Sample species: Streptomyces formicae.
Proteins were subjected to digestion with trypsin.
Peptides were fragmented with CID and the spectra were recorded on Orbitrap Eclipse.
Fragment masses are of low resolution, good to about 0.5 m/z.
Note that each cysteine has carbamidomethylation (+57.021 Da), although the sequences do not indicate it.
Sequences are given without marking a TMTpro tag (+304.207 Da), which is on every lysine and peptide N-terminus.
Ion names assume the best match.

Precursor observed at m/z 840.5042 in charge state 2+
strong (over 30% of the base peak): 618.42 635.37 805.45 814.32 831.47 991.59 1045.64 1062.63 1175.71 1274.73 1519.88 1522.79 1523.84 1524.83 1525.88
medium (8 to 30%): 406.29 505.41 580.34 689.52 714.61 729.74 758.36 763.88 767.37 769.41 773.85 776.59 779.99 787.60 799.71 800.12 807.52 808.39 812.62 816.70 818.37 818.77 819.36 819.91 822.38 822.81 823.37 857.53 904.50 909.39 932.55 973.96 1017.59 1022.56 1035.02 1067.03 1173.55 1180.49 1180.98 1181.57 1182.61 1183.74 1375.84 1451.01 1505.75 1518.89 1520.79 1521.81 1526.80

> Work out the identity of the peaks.
635.37,y5
805.45,y7
904.50,y8
991.59,y9
1062.63,y10
1175.71,y11
1274.73,y12
406.29,b1
505.41,b2
618.42,b3
689.52,b4
776.59,b5
932.55,b7
1045.64,b8
857.53,b6-18
831.47,precursor-18^2

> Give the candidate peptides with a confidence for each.
TVLASVGLPLSYR
Estimated confidence: near certain

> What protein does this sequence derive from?
3-dehydroquinate synthase (aroB, A0A291Q465), residues 300 to 312.

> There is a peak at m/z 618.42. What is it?
At m/z 618.42 the ion is b3, which denotes the first 3 residues (TVL), charge 1+.